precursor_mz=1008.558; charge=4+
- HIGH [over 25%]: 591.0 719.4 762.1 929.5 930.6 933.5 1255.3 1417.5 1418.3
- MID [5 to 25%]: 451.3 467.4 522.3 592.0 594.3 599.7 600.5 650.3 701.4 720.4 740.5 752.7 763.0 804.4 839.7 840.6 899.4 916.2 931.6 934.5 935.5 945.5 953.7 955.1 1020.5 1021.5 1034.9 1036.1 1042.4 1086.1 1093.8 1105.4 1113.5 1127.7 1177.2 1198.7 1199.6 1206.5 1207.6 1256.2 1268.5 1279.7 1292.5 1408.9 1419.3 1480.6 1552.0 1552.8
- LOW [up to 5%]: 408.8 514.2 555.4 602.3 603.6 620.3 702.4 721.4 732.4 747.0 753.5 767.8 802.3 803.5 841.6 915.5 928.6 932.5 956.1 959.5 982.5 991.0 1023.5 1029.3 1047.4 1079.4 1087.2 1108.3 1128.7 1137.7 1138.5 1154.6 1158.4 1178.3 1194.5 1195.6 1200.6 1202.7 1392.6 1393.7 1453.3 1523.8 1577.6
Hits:
* [TMTpro]-ITTVPLPTAPNIPIIDYEVSISGEWSPWQAK[TMTpro], probability 0.99
Elemental formula: C176[13C]14H294N38[15N]4O53; Calculated monoisotopic mass: 4030.1953 Da; Share of listed intensity explained: 54%; From protein: Cytoplasmic dynein 1 heavy chain 1 (DYNC1H1, Q14204); Location: 2521-2551; Observed mass: 4030.203 Da; Residues whose order the peaks leave open: I1-T3, P5-L6, P7-T8, P10-I12, P13-I15, D16-V19, S20-I21, G23-W25, P27-W28
Assigned peaks: y1 (451.3), y5^2 (467.4), y2 (522.3), b3-18 (602.3), b3 (620.3), y3 (650.3), b4-18 (701.4), b4-18 13C (702.4), b4 (719.4), b4 13C (720.4), y10^2 (740.5), b12^2 (762.1), y12^2 (840.6), y5-18 (915.5), b6 (929.5), b6 13C (930.6), y5 (933.5), y5 13C (934.5), y6 (1020.5), y6 13C (1021.5), y16^2 (1093.8), b8 (1127.7), b8 13C (1128.7), b9 (1198.7), b9 13C (1199.6), y7 or y18^2 (1206.5), y19^2 (1255.3), y9 (1392.6), y22^2 (1417.5), y25^2 (1552.0)

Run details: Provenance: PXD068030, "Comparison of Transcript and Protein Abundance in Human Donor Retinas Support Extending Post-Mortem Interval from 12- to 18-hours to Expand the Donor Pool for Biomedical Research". The origin of the sample is Homo sapiens. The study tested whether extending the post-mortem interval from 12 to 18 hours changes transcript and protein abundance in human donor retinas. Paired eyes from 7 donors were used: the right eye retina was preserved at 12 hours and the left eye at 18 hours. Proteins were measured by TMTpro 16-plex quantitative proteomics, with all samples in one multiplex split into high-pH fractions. Sample conditions: material: retina (macular punch inferior to fovea); mixed in multiplex: post-mortem interval 12 h and 18 h, 7 donors; fraction: high pH fraction 34% acetonitrile. Enzyme: trypsin. Instrument = Orbitrap Eclipse; fragmentation = CID. Low-resolution MS/MS; allow 0.5 m/z on fragment masses.